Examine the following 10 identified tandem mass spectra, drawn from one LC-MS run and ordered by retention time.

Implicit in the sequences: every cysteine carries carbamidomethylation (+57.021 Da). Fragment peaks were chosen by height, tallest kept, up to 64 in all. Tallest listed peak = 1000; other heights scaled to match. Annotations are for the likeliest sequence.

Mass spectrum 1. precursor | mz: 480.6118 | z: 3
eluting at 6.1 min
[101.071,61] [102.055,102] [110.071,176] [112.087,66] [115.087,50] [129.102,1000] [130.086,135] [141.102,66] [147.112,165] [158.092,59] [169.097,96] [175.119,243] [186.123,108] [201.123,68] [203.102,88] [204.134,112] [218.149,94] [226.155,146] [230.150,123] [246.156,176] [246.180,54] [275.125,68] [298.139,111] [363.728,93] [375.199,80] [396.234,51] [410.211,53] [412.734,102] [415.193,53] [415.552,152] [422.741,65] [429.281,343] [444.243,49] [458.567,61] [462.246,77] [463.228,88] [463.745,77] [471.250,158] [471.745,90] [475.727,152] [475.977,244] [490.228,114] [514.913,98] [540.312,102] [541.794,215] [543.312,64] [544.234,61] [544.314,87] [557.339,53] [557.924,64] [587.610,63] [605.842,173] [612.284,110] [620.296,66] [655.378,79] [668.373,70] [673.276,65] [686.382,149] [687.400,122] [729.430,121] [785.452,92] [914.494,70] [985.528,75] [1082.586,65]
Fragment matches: 101.071: imm. Q | 102.055: imm. E | 129.102: y1-H2O | 130.086: y1-NH3 | 147.112: y1 | 186.123: y2-H2O | 204.134: y2 | 230.150: b2 | 298.139: internal-PAE | 429.281: y4 | 540.312: y5-NH3 | 541.794: y10(2+) | 557.339: y5 | 605.842: y11(2+) | 655.378: b6 | 668.373: y6-H2O | 686.382: y6 | 785.452: y7 | 914.494: y8 | 985.528: y9 | 1082.586: y10
First choice: TKKPAEVEQPKGK - 99%

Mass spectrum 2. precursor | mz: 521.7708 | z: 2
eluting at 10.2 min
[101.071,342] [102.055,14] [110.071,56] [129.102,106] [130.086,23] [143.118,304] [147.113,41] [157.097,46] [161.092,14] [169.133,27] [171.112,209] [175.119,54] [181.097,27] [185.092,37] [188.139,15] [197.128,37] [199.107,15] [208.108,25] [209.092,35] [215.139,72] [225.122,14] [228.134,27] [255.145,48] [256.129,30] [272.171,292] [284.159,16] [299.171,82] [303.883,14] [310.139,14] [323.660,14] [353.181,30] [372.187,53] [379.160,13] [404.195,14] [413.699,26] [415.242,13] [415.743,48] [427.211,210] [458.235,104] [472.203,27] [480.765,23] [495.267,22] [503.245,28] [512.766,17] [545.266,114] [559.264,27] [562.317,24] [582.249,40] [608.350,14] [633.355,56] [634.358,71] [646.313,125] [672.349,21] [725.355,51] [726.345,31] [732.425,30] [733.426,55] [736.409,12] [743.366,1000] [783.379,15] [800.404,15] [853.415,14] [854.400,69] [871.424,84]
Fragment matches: 101.071: imm. Q | 102.055: a1 | 110.071: imm. H | 129.102: y1-H2O | 130.086: y1-NH3 | 147.113: y1 | 215.139: a2 | 225.122: b2-H2O | 353.181: b3-H2O | 404.195: y3-H2O | 495.267: y4-CH4SO | 512.766: precursor-H2O(2+) | 559.264: y4 | 608.350: y5-CH4SO | 672.349: y5 | 736.409: y6-CH4SO | 783.379: y6-NH3 | 800.404: y6
First choice: EIQLHQM[Oxidation]K - 90%
Likely co-fragmented peptide: AVQPTSGEPR (2+, m/z 521.27): 171.112: b2 | 175.119: y1 | 272.171: y2 | 299.171: b3 | 458.235: y4 | 545.266: y5 | 646.313: y6 | 743.366: y7 | 871.424: y8

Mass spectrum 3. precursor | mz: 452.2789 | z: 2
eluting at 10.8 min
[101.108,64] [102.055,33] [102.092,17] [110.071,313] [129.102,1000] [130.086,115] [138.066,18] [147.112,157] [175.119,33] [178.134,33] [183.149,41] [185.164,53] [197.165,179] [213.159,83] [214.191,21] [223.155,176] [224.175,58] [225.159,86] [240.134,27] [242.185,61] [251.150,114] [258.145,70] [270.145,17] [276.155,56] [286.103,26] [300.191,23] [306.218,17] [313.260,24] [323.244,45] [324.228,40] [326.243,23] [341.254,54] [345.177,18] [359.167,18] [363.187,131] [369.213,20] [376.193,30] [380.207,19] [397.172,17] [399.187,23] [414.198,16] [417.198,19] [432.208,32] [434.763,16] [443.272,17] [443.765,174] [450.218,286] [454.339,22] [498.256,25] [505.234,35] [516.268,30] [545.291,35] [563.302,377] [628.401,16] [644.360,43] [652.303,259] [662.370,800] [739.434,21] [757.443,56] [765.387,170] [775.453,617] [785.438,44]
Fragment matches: 101.108: a1 | 102.055: imm. E | 129.102: y1-H2O | 130.086: y1-NH3 | 147.112: y1 | 185.164: internal-LV-CO | 213.159: internal-LV | 214.191: a2 | 224.175: b2-H2O | 225.159: b2-NH3 | 242.185: b2 | 258.145: y2-H2O | 276.155: y2 | 300.191: internal-VLS | 313.260: a3 | 323.244: b3-H2O | 324.228: b3-NH3 | 326.243: internal-LVL | 341.254: b3 | 345.177: y3-H2O | 363.187: y3 | 417.198: internal-LSSE | 432.208: y4-H2O | 443.272: precursor-H2O(2+) | 443.765: precursor-NH3(2+) | 450.218: y4 | 454.339: b4 | 545.291: y5-H2O | 563.302: y5 | 628.401: b6 | 644.360: y6-H2O | 662.370: y6 | 739.434: b7-H2O | 757.443: b7 | 775.453: y7
First choice: KLVLSSEK - 99%

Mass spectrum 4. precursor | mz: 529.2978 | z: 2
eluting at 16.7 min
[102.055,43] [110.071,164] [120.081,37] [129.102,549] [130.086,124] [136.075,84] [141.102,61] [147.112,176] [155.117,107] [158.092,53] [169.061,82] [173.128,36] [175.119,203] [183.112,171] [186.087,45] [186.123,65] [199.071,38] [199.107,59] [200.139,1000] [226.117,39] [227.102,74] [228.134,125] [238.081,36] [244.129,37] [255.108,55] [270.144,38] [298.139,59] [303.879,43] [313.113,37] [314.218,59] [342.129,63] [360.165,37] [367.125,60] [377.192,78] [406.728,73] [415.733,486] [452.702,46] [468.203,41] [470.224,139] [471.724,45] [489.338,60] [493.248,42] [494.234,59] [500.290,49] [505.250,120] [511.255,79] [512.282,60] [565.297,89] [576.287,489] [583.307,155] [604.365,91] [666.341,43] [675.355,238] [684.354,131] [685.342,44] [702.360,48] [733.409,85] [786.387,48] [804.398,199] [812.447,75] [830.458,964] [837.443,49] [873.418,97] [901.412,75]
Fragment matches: 102.055: imm. E | 129.102: y1-H2O | 130.086: y1-NH3 | 147.112: y1 | 200.139: a2 | 228.134: b2 | 342.129: internal-PED | 406.728: y7-H2O(2+) | 415.733: y7(2+) | 470.224: internal-PEDK | 489.338: y4 | 583.307: internal-PEDKL | 604.365: y5 | 684.354: internal-PEDKLT | 733.409: y6 | 812.447: y7-H2O | 830.458: y7
First choice: NLPEDKLTK - 99%

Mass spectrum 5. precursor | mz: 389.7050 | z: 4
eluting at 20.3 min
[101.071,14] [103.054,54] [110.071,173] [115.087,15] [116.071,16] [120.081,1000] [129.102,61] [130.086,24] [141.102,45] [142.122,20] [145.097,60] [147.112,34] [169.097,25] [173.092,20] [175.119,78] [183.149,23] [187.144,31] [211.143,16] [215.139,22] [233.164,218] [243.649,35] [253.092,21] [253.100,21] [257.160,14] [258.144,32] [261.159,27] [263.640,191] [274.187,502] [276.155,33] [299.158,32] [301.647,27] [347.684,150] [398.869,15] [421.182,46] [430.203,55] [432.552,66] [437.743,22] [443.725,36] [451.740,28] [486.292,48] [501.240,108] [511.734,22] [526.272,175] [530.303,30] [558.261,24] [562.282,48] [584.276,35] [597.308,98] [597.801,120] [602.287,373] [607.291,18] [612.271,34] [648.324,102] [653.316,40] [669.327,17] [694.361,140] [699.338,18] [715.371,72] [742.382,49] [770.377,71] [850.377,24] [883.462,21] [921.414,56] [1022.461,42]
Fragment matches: 110.071: imm. H | 120.081: imm. F | 141.102: internal-PA-CO | 145.097: internal-TA-CO | 169.097: internal-PA | 173.092: internal-TA | 175.119: y1 | 187.144: internal-LT-CO | 215.139: internal-LT | 233.164: a2 | 253.092: internal-HD | 257.160: y2-NH3 | 261.159: b2 | 263.640: y4(2+) | 274.187: y2 | 299.158: y5(2+) | 347.684: y6(2+) | 398.869: y11(3+) | 421.182: internal-DPAH | 430.203: internal-GRTD | 432.552: y12(3+) | 526.272: y4 | 562.282: y10(2+) | 597.308: y5 | 597.801: y11(2+) | 648.324: y12(2+) | 694.361: y6
First choice: FLTAGRTDPAHDVR - 99%

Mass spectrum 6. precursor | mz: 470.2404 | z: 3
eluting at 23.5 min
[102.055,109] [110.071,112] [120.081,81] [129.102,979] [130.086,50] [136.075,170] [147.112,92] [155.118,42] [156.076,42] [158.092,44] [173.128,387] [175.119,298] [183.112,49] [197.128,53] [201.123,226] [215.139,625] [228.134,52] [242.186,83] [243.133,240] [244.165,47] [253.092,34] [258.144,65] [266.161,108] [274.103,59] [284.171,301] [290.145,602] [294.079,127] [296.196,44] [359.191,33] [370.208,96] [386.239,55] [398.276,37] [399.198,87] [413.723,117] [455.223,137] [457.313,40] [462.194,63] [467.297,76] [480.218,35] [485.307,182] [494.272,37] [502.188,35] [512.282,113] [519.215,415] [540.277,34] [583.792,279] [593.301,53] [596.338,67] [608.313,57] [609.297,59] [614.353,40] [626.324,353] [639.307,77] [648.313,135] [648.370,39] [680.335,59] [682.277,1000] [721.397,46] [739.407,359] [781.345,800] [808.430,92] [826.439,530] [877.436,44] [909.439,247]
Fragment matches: 102.055: imm. E | 136.075: imm. Y | 158.092: y1-NH3 | 175.119: y1 | 215.139: a2 | 242.186: internal-LK | 243.133: b2 | 258.144: internal-SGL | 274.103: internal-ESG | 290.145: y2 | 386.239: internal-SGLK | 398.276: internal-GLKV | 455.223: y8(2+) | 462.194: y4 | 502.188: y5-NH3 | 519.215: y5 | 540.277: y10(2+) | 583.792: y11(2+) | 639.307: y12-H2O(2+) | 648.313: y12(2+) | 682.277: y6 | 781.345: y7 | 909.439: y8
First choice: LESGLKVYGGDDR - 99%

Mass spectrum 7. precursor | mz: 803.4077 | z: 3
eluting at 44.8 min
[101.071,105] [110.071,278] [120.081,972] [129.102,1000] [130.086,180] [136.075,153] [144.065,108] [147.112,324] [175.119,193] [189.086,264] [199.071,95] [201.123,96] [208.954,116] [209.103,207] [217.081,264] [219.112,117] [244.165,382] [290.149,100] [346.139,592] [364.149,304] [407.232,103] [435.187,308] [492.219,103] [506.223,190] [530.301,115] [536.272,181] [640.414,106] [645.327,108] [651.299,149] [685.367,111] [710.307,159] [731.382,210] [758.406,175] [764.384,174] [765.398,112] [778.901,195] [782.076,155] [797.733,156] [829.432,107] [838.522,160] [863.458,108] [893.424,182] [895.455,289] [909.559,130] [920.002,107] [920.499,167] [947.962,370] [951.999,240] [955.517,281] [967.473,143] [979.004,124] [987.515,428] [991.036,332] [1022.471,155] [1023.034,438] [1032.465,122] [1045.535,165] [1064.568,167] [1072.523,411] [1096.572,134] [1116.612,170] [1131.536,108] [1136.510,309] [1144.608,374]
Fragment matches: 120.081: imm. F | 129.102: y1-H2O | 130.086: y1-NH3 | 147.112: y1 | 189.086: a2 | 199.071: b2-H2O | 217.081: b2 | 219.112: internal-FA | 290.149: internal-FAA | 346.139: b3-H2O | 364.149: b3 | 407.232: y3 | 435.187: b4 | 506.223: b5 | 536.272: y4 | 651.299: y5 | 685.367: b13-NH3(2+) | 731.382: y19(3+) | 758.406: b14(2+) | 764.384: y6 | 782.076: precursor-CH4SO(3+) | 797.733: precursor-NH3(3+) | 829.432: y7-CH4SO | 863.458: y15-CH4SO(2+) | 893.424: y7 | 895.455: y15(2+) | 920.002: y16-CH4SO(2+) | 920.499: y16-CH4SO(2+)+i | 951.999: y16(2+) | 955.517: y17-CH4SO(2+) | 979.004: y17-NH3(2+) | 987.515: y17(2+) | 991.036: y18-CH4SO(2+) | 1022.471: y8 | 1023.034: y18(2+) | 1045.535: b10 | 1064.568: y19-CH4SO(2+) | 1096.572: y19(2+) | 1116.612: a11 | 1136.510: y9 | 1144.608: b11
First choice: DTFAALGRVNVKNEEIDEM[Oxidation]IK - 99%

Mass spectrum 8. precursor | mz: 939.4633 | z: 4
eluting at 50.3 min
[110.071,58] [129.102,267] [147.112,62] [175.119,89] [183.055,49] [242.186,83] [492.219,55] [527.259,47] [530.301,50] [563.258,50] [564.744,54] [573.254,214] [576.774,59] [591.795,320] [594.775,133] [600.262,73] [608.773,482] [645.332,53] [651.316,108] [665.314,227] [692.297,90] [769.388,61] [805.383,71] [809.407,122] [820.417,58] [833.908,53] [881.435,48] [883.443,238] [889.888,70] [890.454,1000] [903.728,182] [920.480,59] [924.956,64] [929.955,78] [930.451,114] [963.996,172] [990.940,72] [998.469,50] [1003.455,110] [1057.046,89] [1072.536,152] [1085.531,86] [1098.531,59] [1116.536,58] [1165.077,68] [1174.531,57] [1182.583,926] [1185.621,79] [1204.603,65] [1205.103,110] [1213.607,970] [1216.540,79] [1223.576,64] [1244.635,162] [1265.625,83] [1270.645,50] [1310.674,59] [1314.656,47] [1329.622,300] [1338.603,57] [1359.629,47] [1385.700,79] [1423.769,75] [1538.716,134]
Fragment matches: 110.071: imm. H | 175.119: y1 | 242.186: internal-LK | 564.744: b9-NH3(2+) | 573.254: b9(2+) | 591.795: y12(2+) | 600.262: b10-NH3(2+) | 608.773: b10(2+) | 665.314: b11(2+) | 809.407: y24(3+) | 820.417: y16(2+) | 920.480: y18(2+) | 963.996: y19(2+) | 998.469: b8 | 1057.046: y21(2+) | 1085.531: y11 | 1165.077: y23(2+) | 1182.583: y12 | 1204.603: y24-H2O(2+) | 1205.103: y24-NH3(2+) | 1213.607: y24(2+) | 1216.540: b10 | 1265.625: b11-CH4SO | 1310.674: y13 | 1329.622: b11 | 1423.769: y14
First choice: KHNLFEDNM[Oxidation]ALPSESVSSLTDLKPPTGSNQASPAR - 90%

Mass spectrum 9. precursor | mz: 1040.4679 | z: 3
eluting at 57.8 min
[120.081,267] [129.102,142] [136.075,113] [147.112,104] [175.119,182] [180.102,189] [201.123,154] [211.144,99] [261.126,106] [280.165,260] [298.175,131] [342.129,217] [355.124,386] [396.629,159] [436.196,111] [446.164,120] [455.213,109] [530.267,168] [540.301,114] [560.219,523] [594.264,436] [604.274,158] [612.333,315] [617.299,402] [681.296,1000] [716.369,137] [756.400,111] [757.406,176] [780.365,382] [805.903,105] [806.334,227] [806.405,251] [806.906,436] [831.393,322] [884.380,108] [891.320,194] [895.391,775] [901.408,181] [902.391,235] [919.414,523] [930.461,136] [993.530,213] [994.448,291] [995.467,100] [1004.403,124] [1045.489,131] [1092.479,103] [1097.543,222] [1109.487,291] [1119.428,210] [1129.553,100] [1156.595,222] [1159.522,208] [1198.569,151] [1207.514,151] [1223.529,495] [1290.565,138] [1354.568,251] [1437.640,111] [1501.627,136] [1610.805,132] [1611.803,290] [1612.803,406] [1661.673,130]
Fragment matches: 120.081: imm. F | 175.119: y1 | 201.123: internal-LS | 211.144: internal-LP | 261.126: b2 | 280.165: internal-PLS-H2O | 298.175: internal-PLS | 436.196: y3 | 530.267: y5-CH4SO | 540.301: internal-PLSIE | 594.264: y5 | 604.274: b6 | 617.299: y6-CH4SO | 681.296: y6 | 716.369: y7-CH4SO | 780.365: y7 | 806.334: b8 | 831.393: y8-CH4SO | 895.391: y8 | 901.408: b9-H2O | 902.391: b9-NH3 | 919.414: b9 | 930.461: y9-CH4SO | 1045.489: y10-CH4SO | 1109.487: y10 | 1129.553: b11 | 1198.569: b12-H2O | 1223.529: y11 | 1290.565: y12-CH4SO | 1354.568: y12 | 1437.640: y13-CH4SO | 1501.627: y13 | 1661.673: y14
First choice: LM[Oxidation]SANASDLPLSIECFMNDVDVSGTM[Oxidation]NR - 99%

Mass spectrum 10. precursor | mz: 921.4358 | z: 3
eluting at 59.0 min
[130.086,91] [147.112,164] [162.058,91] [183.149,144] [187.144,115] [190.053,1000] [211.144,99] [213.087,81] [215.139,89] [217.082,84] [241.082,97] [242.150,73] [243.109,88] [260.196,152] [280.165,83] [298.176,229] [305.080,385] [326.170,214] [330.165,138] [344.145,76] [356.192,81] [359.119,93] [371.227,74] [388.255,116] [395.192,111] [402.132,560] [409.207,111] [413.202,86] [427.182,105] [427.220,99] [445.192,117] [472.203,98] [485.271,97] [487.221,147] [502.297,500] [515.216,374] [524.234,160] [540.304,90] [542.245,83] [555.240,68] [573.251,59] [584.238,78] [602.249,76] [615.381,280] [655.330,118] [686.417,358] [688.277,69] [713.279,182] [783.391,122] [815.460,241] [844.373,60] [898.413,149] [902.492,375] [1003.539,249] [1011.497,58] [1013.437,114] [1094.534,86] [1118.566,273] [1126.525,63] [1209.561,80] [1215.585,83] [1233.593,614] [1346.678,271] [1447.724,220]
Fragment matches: 130.086: y1-NH3 | 147.112: y1 | 162.058: a1 | 183.149: internal-PL-CO | 187.144: internal-LT-CO | 190.053: b1 | 211.144: internal-PL | 213.087: internal-DP | 215.139: internal-LT | 217.082: internal-SE | 241.082: b2-CH4SO | 242.150: internal-LQ | 243.109: internal-NQ | 260.196: y2 | 280.165: internal-PLS-H2O | 298.176: internal-PLS | 305.080: b2 | 326.170: internal-DPL | 330.165: internal-LSE | 344.145: internal-DDL | 356.192: internal-LNQ | 359.119: internal-QDD | 371.227: y3-NH3 | 388.255: y3 | 402.132: b3 | 413.202: internal-DPLS | 427.220: internal-PLSE | 445.192: internal-DDLT | 472.203: internal-LQDD | 485.271: y4-NH3 | 487.221: a4 | 502.297: y4 | 515.216: b4 | 540.304: internal-PLSEL | 584.238: b5-H2O | 602.249: b5 | 615.381: y5 | 686.417: y6 | 713.279: b6-H2O | 815.460: y7 | 844.373: b7 | 902.492: y8 | 1003.539: y9 | 1118.566: y10 | 1215.585: y11-H2O | 1233.593: y11 | 1346.678: y12 | 1447.724: y13
First choice: [Acetyl]-M[Oxidation]DPLSELQDDLTLDDTSEALNQLK - 99%

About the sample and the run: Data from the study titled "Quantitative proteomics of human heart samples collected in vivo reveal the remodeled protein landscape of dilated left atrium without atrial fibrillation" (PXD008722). The analysed material came from Homo sapiens. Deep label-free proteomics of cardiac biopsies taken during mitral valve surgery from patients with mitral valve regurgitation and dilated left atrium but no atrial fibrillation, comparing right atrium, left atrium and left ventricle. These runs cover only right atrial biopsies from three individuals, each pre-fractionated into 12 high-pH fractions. Sample conditions: material: right atrium biopsy; clinical group: mitral valve regurgitation; fraction: 3. The proteins were cleaved with trypsin. Mass spectrometer Q Exactive, fragmentation HCD.